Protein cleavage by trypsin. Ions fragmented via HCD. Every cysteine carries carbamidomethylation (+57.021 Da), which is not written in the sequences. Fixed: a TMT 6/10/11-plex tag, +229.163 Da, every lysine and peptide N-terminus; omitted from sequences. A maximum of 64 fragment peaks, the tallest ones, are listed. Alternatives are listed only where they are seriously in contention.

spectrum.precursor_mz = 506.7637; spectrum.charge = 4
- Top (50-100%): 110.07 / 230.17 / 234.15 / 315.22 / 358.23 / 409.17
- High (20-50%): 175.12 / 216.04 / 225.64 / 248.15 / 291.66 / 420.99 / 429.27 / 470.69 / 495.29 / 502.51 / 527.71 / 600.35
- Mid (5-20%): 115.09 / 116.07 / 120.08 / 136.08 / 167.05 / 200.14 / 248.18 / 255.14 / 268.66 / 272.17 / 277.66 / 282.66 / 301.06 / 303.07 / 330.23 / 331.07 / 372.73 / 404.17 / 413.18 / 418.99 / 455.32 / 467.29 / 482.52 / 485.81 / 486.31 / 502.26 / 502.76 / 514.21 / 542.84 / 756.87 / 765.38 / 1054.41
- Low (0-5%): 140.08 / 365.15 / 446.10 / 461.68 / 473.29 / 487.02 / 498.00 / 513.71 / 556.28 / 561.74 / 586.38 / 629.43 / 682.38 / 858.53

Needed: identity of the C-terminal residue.
R (arginine).

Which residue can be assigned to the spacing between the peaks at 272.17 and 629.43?
Gap of 357.26 observed, consistent with residue mass 357.26 for lysine (K) with a TMT 6/10/11-plex tag.

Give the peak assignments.
y1 +R = 175.12, y2 +P = 272.17, y3 +K = 629.43, y3 2+ = 315.22, y4 2+ +D = 372.73, y5 2+ +L = 429.27, y6 2+ +I = 485.81, y7 2+ +N = 542.84, y8 2+ +D = 600.35, y10 2+ +SY[+79.9663] = 765.38, y11 3+ +H = 556.28, b1 +Q = 358.23, b2 +H = 495.29, b2 2+ = 248.15, b3 2+ +S = 291.66, b4 2+ +Y[+79.9663] = 413.18, b5 2+ +D = 470.69, b6 +N = 1054.41, b6 2+ = 527.71, y2-NH3 = 255.14, y10-NH3 2+ = 756.87, b3-H2O 2+ = 282.66, b4-H2O 2+ = 404.17, b5-H2O 2+ = 461.68, a1 = 330.23, a2 = 467.29, prec-H2O 4+ = 502.26, prec-NH3 4+ = 502.51, int(SY[+79.9663]-CO) = 303.07, int(SY[+79.9663]) = 331.07, int(SY[+79.9663]D) = 446.10, int(KP) = 455.32, int(DK) = 473.29, int(LDK) = 586.38, immonium H = 110.07, immonium Y = 136.08, immonium Y(ph) = 216.04, tag ion = 230.17, y6 2+ iso1 = 486.31

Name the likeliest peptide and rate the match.
QHSY[+79.9663]DNILDKPR
Estimated confidence: secure, 98%

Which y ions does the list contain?
y1, y2, y3, y4, y5, y6, y7, y8, y10 and y11.